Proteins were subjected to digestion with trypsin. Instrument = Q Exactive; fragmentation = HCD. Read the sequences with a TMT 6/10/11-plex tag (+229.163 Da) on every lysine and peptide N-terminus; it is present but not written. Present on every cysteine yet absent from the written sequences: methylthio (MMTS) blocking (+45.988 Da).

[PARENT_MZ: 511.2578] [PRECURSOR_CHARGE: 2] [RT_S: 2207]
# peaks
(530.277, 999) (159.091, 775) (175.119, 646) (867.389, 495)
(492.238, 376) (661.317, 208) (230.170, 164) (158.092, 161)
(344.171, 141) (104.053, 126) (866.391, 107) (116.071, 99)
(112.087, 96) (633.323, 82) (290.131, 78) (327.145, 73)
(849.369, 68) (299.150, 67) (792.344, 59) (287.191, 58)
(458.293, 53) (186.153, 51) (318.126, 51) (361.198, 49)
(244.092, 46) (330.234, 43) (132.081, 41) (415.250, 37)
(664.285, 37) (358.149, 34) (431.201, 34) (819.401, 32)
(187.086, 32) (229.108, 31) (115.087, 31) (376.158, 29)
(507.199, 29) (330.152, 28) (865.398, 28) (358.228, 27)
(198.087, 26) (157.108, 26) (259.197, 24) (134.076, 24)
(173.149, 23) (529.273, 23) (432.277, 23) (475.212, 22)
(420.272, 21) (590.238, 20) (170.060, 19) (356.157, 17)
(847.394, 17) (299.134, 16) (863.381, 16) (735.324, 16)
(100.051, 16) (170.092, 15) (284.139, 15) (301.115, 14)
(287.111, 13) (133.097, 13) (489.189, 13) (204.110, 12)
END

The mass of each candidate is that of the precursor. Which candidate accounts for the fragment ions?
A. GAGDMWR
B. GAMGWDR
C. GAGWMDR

Choose A, GAGDMWR.

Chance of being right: 99%
Peak assignments: 104.053 is imm M, 112.087 is imm R-NH3, 157.108 is y_1-H2O, 158.092 is y_1-NH3, 159.091 is imm W, 175.119 is y_1, 230.170 is intact tag, 244.092 is internal AGD, 259.197 is a_1, 287.191 is b_1, 290.131 is internal MW-CO, 318.126 is internal MW, 330.234 is a_2, 344.171 is y_2-NH3, 358.228 is b_2, 361.198 is y_2, 415.250 is b_3, 475.212 is y_3-NH3, 492.238 is y_3, 530.277 is b_4, 590.238 is y_4-NH3, 633.323 is a_5, 661.317 is b_5, 664.285 is y_5, 735.324 is y_6, 819.401 is a_6, 847.394 is b_6